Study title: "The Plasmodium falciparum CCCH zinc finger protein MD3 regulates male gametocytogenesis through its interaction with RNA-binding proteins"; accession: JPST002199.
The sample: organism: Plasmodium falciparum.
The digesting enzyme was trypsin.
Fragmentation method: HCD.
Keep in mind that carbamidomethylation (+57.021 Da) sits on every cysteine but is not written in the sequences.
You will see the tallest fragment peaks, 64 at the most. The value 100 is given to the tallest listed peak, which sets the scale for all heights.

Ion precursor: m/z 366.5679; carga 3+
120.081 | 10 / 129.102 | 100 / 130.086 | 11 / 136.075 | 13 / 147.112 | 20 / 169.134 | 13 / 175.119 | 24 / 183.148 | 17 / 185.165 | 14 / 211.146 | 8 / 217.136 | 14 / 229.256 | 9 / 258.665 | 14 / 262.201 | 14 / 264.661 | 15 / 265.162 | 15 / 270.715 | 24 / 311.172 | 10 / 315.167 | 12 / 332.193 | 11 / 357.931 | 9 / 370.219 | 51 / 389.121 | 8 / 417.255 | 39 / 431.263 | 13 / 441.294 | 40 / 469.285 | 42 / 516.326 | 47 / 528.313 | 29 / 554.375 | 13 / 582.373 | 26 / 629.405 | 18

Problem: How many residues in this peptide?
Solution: 10 residues long.

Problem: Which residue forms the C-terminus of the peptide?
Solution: R = arginine.

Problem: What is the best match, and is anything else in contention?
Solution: RGVGVLVNKR
Conf.: 99%

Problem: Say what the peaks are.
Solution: 175.12 -> y1, 417.26 -> y3, 516.33 -> y4, 258.67 -> y4²⁺, 629.41 -> y5, 370.22 -> b4, 469.29 -> b5, 582.37 -> b6, 441.29 -> a5, 554.38 -> a6

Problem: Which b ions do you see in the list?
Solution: b4, b5 and b6.